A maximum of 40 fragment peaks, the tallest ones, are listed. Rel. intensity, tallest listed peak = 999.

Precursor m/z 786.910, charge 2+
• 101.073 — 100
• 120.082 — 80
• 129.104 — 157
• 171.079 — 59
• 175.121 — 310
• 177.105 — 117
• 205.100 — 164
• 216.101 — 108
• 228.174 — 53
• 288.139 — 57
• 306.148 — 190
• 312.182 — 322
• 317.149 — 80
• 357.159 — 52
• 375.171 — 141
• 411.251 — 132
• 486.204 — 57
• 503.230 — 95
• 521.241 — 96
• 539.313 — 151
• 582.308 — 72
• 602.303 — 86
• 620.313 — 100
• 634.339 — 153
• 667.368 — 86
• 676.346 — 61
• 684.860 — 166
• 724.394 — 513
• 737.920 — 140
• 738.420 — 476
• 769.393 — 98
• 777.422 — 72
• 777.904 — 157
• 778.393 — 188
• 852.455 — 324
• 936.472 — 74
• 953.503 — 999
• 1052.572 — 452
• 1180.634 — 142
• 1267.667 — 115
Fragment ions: {"y1": 175.121, "y2": 312.182, "y3": 411.251, "y4": 539.313, "y5": 667.368, "y6": 724.394, "y7": 852.455, "y8": 953.503, "y9": 1052.572, "y10": 1180.634, "y11": 1267.667, "y11^2": 634.339, "y12^2": 684.860, "b2": 205.100, "b3": 306.148, "b5": 521.241, "b6": 620.313, "y8-NH3": 936.472, "y10-NH3^2": 582.308, "y12-NH3^2": 676.346, "b3-H2O": 288.139, "b4-H2O": 375.171, "b5-H2O": 503.230, "b6-H2O": 602.303, "a2": 177.105, "precursor-H2O^2": 777.904, "precursor-NH3^2": 778.393, "SQ internal": 216.101, "TSQ internal": 317.149, "imm. Q": 101.073, "imm. F": 120.082}
Candidate: GFTSQVTQGQQVHR
P(correct): 99%
Calculated mass: 1571.7805 Da | Matched intensity: 83% | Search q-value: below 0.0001 | Observed mass: 1571.805 Da | Residues whose order the peaks leave open: G1-F2

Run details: Sample details: material: bacterial cells; medium: meat simulation medium; time: exponential growth phase. The proteins were cleaved with trypsin. Spectra from Q Exactive HF-X, fragmentation method HCD.